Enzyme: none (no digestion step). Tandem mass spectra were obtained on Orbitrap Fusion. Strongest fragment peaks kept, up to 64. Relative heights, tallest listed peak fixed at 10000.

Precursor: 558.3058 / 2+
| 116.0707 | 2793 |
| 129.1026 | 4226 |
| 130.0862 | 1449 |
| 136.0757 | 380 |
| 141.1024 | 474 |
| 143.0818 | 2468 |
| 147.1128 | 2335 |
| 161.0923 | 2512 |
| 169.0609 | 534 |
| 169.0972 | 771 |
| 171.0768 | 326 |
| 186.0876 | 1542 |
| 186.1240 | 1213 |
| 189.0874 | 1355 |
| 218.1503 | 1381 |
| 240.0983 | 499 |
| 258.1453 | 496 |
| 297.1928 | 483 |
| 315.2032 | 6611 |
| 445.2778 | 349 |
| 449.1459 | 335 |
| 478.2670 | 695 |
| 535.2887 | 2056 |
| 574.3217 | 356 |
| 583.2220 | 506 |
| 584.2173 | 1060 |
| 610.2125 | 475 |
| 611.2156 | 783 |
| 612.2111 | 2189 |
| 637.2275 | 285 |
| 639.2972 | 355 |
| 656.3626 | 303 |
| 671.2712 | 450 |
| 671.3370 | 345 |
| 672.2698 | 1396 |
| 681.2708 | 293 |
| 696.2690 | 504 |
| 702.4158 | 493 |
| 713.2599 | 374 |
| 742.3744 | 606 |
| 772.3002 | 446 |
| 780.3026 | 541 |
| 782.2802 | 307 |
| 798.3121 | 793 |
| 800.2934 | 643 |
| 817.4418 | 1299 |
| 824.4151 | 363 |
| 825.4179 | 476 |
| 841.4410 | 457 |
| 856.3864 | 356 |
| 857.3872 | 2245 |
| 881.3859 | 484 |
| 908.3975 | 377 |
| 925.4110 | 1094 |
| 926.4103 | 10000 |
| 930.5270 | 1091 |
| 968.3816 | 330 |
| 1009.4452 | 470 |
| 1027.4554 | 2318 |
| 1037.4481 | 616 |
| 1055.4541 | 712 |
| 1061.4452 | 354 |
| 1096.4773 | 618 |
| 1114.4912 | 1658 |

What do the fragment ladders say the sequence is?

The precursor has m/z 558.3058 and charge 2+, which gives a neutral mass of 1114.597 Da.

The y ions, taken from the C-terminus, build up from water plus a proton (19.018):
y1 147.1128: +128.0950 = K
y 445.2778: +298.1650 = an open gap
y 574.3217: +129.0439 = E
y 702.4158: +128.0941 = K
y 817.4418: +115.0260 = D
y 930.5270: +113.0852 = L/I
Going from the last y ion to the whole peptide (MH+): 185.08 = a gap that could be A + N, or G + Q

The b ions, taken from the N-terminus, build up from a proton (1.007):
b2 186.0876: +185.0803 = a gap that could be A + N, or G + Q
b 671.3370: +485.2494 = an open gap
b 742.3744: +71.0374 = A
b 841.4410: +99.0666 = V
Between the last b ion and the whole peptide (MH+ - H2O): 256.15 = a gap that could be K + Q

Joining the ladders at b 841.4410 and y 147.1128: 128.06 = Q

Partial sequence: <gap 185.0803>LDKEAVQK. Mass does not tell L from I, so L stands for either.

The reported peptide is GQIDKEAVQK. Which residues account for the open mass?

185.0803 = GQ (calculated 185.080)
Calculated mass 1114.598 Da; observed 1114.597 Da.

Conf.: 99%
Explained peaks: {"y1-H2O": 129.1026, "y1-NH3": 130.0862, "y1": 147.1128, "b2-NH3": 169.0609, "b2": 186.0876, "y2-NH3": 258.1453, "y4": 445.2778, "y5": 574.3217, "b6": 671.3370, "y6": 702.4158, "b7": 742.3744, "y7": 817.4418, "b8-NH3": 824.4151, "b8": 841.4410, "y8": 930.5270}